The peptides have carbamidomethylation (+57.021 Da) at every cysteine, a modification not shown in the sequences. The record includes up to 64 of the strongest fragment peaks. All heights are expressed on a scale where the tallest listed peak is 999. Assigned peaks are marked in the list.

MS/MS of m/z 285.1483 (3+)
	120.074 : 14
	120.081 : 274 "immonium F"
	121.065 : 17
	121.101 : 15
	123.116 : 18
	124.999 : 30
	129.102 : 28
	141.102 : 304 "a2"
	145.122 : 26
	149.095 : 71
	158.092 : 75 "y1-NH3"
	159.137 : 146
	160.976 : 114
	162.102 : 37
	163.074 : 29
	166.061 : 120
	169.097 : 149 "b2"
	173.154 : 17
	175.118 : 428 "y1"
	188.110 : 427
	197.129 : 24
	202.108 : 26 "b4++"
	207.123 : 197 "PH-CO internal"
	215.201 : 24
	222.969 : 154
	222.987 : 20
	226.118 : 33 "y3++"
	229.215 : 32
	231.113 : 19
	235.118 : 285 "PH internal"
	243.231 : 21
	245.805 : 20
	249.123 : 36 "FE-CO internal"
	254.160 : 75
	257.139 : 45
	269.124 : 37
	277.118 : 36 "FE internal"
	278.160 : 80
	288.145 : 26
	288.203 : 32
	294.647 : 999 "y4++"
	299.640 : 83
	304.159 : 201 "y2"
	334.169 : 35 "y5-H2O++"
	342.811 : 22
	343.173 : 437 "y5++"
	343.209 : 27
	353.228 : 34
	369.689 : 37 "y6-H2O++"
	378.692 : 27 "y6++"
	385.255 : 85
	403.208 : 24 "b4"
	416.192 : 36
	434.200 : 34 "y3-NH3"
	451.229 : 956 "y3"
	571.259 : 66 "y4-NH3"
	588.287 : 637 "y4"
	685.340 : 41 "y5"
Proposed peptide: PAPHFER
Certainty: secure
Cleavages seen: 6 of 6
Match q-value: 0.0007
Precursor neutral mass: 852.423 Da
Residues whose order the peaks leave open: none

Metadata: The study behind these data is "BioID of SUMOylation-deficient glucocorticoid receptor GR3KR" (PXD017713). Species sampled: Homo sapiens. Conditions of this sample: strain: Flp-In 293 T-REx; material: cells; genotype: BirA*-GR3KR SUMOylation-deficient glucocorticoid receptor (K277,293,703R), tetracycline-inducible; treatment: dexamethasone; time: 6 h; extract: Strep-Tactin biotin pull-down. The proteins were cleaved with trypsin. Acquired on LTQ Orbitrap Elite with HCD.